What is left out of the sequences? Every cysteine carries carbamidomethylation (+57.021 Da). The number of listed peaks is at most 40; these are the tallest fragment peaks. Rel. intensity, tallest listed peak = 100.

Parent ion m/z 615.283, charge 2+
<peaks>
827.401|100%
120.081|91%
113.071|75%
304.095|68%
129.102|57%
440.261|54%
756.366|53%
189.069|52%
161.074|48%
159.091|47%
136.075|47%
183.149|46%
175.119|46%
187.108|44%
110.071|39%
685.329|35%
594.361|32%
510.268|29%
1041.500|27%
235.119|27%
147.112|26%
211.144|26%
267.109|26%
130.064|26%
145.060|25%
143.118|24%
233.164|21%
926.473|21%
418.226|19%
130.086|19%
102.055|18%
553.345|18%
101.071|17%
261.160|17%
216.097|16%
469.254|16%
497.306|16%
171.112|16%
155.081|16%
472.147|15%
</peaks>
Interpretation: GMDVAASEFFR [0.99]
Chemical formula: C54H80N14O17S | Calculated monoisotopic mass: 1228.5547 Da | Share of listed intensity explained: 41% | Bonds covered: 7 of 10 | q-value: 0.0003 | Species: Homo sapiens | Neutral mass: 1228.551 Da | Peptide ends: one end was not made by the enzyme
Peak assignments: [(102.055, "imm E"), (120.081, "imm F"), (161.074, "a2"), (175.119, "y1"), (189.069, "b2"), (304.095, "b3"), (469.254, "y3"), (685.329, "y5"), (756.366, "y6"), (827.401, "y7"), (926.473, "y8"), (1041.500, "y9")]

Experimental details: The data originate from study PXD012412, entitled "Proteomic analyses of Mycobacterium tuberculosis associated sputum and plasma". Species listed for the study: Mycobacterium tuberculosis and Homo sapiens. Conditions of this sample: extract: FASP tryptic digest. Enzyme used for proteolysis: trypsin. The measurements used Q Exactive as the mass spectrometer and HCD for fragmentation.